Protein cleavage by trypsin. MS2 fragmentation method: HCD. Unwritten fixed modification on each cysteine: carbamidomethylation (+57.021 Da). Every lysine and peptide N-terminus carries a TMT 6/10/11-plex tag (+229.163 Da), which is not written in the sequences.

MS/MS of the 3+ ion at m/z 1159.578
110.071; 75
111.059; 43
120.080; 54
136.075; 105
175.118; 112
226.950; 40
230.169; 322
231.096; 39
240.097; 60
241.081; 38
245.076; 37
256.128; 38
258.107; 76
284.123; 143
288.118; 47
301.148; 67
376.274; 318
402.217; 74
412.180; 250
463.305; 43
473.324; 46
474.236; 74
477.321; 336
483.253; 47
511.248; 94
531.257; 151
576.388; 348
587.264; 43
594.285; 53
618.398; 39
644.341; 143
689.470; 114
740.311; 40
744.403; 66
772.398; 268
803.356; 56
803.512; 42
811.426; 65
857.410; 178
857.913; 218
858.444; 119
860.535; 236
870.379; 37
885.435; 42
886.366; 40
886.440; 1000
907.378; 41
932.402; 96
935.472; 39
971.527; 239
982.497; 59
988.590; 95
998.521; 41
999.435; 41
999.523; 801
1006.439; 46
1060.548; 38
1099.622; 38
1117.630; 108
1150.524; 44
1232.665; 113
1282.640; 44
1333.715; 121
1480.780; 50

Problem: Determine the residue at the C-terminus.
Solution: Lysine (K).

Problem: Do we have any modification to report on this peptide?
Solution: Modifications to report: none.

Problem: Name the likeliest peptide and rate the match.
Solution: GDELQNIPGEQVTEEQFTDEQGNIVTK
Estimated confidence: almost certain

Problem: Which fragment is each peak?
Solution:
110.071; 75 ?
111.059; 43 ?
120.080; 54 Imm-F
136.075; 105 ?
175.118; 112 ?
226.950; 40 ?
230.169; 322 tag ion
231.096; 39 int(TE)
240.097; 60 int(EQ-18)
241.081; 38 ?
245.076; 37 int(DE)
256.128; 38 ?
258.107; 76 int(EQ)
284.123; 143 int(PGE)
288.118; 47 ?
301.148; 67 ?
376.274; 318 y1
402.217; 74 b2
412.180; 250 int(PGEQ)
463.305; 43 ?
473.324; 46 ?
474.236; 74 ?
477.321; 336 y2
483.253; 47 ?
511.248; 94 int(PGEQV)
531.257; 151 b3
576.388; 348 y3
587.264; 43 ?
594.285; 53 ?
618.398; 39 ?
644.341; 143 b4
689.470; 114 y4
740.311; 40 ?
744.403; 66 a5
772.398; 268 b5
803.356; 56 ?
803.512; 42 y5
811.426; 65 ?
857.410; 178 ?
857.913; 218 ?
858.444; 119 a6
860.535; 236 y6
870.379; 37 ?
885.435; 42 ?
886.366; 40 ?
886.440; 1000 b6
907.378; 41 ?
932.402; 96 ?
935.472; 39 ?
971.527; 239 a7
982.497; 59 b7-17
988.590; 95 y7
998.521; 41 ?
999.435; 41 ?
999.523; 801 b7
1006.439; 46 ?
1060.548; 38 ?
1099.622; 38 y8-18
1117.630; 108 y8
1150.524; 44 ?
1232.665; 113 y9
1282.640; 44 b10
1333.715; 121 y10
1480.780; 50 y11